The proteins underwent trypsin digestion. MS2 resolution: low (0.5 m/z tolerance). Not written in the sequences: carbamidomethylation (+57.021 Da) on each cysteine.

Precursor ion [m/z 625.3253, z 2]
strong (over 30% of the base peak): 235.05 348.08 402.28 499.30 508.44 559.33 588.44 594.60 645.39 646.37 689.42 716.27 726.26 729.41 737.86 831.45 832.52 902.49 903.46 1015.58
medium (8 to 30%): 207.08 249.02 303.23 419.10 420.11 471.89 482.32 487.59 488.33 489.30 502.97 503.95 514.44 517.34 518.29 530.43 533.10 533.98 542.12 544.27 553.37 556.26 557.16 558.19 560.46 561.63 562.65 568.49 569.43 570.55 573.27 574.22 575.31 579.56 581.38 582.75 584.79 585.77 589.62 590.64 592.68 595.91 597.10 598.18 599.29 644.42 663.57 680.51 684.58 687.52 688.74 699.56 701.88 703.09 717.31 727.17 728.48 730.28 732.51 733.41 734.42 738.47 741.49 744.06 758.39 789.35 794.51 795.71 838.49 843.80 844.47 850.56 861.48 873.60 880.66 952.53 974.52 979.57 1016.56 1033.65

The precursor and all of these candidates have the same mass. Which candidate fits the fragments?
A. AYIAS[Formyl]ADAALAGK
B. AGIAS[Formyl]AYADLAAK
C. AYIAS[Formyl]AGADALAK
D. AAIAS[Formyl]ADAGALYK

The answer is AYIAS[Formyl]AGADALAK, option C.

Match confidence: strong
Ion assignments:
| m/z | ion |
|---|---|
| 207.08 | a2 |
| 235.05 | b2 |
| 348.08 | b3 |
| 402.28 | y4 |
| 508.44 | y11 2+ |
| 517.34 | y5 |
| 588.44 | y6 |
| 645.39 | y7 |
| 646.37 | y7 isotope |
| 716.27 | y8 |
| 717.31 | y8 isotope |
| 733.41 | b8 |
| 734.42 | b8 isotope |
| 831.45 | y9 |
| 832.52 | y9 isotope |
| 902.49 | y10 |
| 903.46 | y10 isotope |
| 1015.58 | y11 |
| 1016.56 | y11 isotope |